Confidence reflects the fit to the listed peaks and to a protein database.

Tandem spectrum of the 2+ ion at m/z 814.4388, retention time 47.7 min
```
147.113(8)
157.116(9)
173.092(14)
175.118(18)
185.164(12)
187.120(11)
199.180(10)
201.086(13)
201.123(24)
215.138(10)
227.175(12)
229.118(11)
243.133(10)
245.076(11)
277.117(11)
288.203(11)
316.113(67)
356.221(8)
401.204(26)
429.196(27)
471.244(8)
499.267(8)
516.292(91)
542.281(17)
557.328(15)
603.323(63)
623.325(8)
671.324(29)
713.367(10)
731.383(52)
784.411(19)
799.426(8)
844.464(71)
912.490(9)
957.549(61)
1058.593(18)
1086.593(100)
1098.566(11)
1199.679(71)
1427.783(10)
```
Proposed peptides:
  AEDILELLQSPPFR (99%)
Modified residues: none
Molecular formula: C74H118N18O23
Theoretical neutral mass: 1626.8617 Da
Error: +0.8 ppm
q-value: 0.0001
Order not shown by the fragments: A1-E2, P11-F13
Marked peaks:
```
147.113(8) <?>
157.116(9) <?>
173.092(14) <a2>
175.118(18) <y1>
185.164(12) <?>
187.120(11) <?>
199.180(10) <internal IL-CO>
201.086(13) <b2>
201.123(24) <internal DI-CO>
215.138(10) <internal LE-CO>
227.175(12) <internal IL>
229.118(11) <internal DI>
243.133(10) <internal LE>
245.076(11) <internal ED>
277.117(11) <?>
288.203(11) <?>
316.113(67) <b3>
356.221(8) <?>
401.204(26) <a4>
429.196(27) <b4>
471.244(8) <internal EDIL>
499.267(8) <y4-NH3>
516.292(91) <y4>
542.281(17) <b5>
557.328(15) <?>
603.323(63) <y5>
623.325(8) <?>
671.324(29) <b6>
713.367(10) <y6-H2O>
731.383(52) <y6>
784.411(19) <b7>
799.426(8) <?>
844.464(71) <y7>
912.490(9) <?>
957.549(61) <y8>
1058.593(18) <?>
1086.593(100) <y9>
1098.566(11) <?>
1199.679(71) <y10>
1427.783(10) <y12>
```

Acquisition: Sample from Arabidopsis thaliana. Sample details: strain: PSB-D; material: cell suspension culture. The protein sample was treated with trypsin for digestion. These spectra were measured on Q Exactive.